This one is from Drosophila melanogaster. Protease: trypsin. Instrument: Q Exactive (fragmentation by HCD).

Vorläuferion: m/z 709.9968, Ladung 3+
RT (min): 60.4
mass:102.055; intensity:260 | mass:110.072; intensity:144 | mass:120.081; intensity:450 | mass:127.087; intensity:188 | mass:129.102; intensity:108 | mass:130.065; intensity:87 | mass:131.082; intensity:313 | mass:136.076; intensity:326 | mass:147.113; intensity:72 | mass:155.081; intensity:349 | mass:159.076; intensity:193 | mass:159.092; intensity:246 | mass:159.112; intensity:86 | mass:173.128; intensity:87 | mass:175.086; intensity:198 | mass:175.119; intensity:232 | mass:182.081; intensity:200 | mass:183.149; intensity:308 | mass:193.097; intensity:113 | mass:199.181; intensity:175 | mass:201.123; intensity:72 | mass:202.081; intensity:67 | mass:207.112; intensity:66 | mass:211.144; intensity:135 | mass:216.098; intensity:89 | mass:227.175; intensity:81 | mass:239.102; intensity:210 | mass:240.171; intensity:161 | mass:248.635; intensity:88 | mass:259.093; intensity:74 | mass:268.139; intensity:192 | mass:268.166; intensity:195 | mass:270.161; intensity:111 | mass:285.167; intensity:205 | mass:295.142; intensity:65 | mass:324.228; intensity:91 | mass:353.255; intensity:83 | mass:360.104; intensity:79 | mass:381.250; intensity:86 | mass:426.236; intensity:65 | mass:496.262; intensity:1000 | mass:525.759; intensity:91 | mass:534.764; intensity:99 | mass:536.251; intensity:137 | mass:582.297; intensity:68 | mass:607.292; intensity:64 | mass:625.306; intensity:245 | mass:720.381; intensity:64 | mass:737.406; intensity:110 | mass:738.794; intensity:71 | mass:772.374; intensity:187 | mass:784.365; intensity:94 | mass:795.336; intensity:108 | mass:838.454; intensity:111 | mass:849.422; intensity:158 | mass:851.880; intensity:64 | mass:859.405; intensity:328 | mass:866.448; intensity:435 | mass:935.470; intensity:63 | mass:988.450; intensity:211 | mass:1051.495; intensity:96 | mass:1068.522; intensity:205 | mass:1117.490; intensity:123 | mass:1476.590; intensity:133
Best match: SAGPILIDDEEESFEPSHR (confidence 99%)
Formula: C91H138N24O35; Theoretical neutral mass: 2126.9756 Da; Explained intensity: 46%; Backbone bonds with an ion: 12 of 18; Residues the ladder does not order: S1-A2, P4-I5, D8-E10, P16-H18
Fragment ions: 102.06 = Imm-E, 110.07 = Imm-H, 120.08 = Imm-F, 131.08 = a2, 159.08 = b2, 175.12 = y1, 216.10 = b3, 248.64 = y4++, 268.17 = int GPI, 295.14 = b4-H2O, 324.23 = int PIL, 360.10 = int DDE, 381.25 = int GPIL, 426.24 = b5, 496.26 = y4, 607.29 = y5-H2O, 625.31 = y5, 738.79 = y12++, 772.37 = y6, 795.34 = y13++, 851.88 = y14++, 859.41 = y7, 988.45 = y8, 1117.49 = y9, 1476.59 = y12